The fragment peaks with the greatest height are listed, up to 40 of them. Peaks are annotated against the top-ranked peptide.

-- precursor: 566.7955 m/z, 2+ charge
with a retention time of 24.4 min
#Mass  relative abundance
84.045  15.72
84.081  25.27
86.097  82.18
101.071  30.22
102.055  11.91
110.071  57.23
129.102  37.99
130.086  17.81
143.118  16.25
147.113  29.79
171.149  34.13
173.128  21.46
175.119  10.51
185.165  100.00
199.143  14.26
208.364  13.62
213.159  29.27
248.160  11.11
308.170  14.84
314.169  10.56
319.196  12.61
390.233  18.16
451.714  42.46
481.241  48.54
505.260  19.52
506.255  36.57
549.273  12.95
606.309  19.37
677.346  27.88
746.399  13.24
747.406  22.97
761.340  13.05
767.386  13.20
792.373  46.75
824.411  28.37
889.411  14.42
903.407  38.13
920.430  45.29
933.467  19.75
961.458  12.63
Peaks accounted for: y1 (147.113); y2 (248.160); y3 (319.196); y4 (390.233); y5 (505.260); y6 (606.309); y7 (677.346); y8 (792.373); y9 (920.430); b2 (213.159); y1-H2O (129.102); y1-NH3 (130.086); y9-NH3 (903.407); y9-H2O++ (451.714); a2 (185.165); imm(Q-NH3) (84.045); imm(K-NH3) (84.081); imm(L/I) (86.097); imm(Q) (101.071)
Proposed peptides:
1) IVQDATDAATK: high
Formula: C47H81N13O19
Theoretical neutral mass: 1131.5772 Da
Mass error: -0.6 ppm
Matched intensity: 60%
Cleavages seen: 9 of 10
Order not shown by the fragments: I1-V2

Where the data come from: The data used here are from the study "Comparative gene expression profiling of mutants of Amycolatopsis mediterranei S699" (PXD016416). The sample originates from Amycolatopsis mediterranei S699. The sample: material: cells. The enzyme used for digestion was trypsin. MS/MS acquired on Q Exactive.